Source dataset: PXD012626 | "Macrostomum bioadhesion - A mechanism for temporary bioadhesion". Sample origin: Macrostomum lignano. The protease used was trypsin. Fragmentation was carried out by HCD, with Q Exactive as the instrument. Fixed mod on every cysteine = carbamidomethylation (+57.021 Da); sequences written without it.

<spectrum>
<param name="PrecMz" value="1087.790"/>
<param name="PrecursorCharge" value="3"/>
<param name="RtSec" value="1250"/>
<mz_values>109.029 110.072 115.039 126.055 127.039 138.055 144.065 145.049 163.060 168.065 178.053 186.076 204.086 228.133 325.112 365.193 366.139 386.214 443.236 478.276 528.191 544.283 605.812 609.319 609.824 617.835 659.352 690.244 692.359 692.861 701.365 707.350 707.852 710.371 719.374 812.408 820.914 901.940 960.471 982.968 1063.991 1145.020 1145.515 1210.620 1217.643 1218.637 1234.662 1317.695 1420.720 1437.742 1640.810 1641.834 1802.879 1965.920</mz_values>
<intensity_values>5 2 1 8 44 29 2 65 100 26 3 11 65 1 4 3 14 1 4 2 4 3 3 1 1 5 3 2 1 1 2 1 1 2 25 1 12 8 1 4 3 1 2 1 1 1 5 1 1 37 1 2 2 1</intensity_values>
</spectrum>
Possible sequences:
- VQHLN[+2026.6870]VTGPNR 90%
Chemical formula: C128H213N21O76
Theoretical neutral mass: 3260.3448 Da
Share of listed intensity explained: 51%
Bond coverage: 6 of 10
Measured neutral mass: 3260.348 Da
Stretches of unproven order: V1-Q2, N5-V6, P9-R11
Peak annotations:
204.086	ox HexNAc
1437.742	Y1
138.055	ox HexNAc fragment
168.065	ox HexNAc-2H2O
719.374	Y1++
366.139	ox HexHexNAc
820.914	Y2++
186.076	ox HexNAc-H2O
901.940	Y3++
617.835	Y0++
1234.662	Y0
982.968	Y4++
528.191	ox Hex2HexNAc
443.236	y4
1063.991	Y5++
544.283	y5
365.193	b3
478.276	b4
144.065	ox HexNAc fragment
1802.879	Y3
110.072	H immonium
228.133	b2
386.214	y3
1640.810	Y2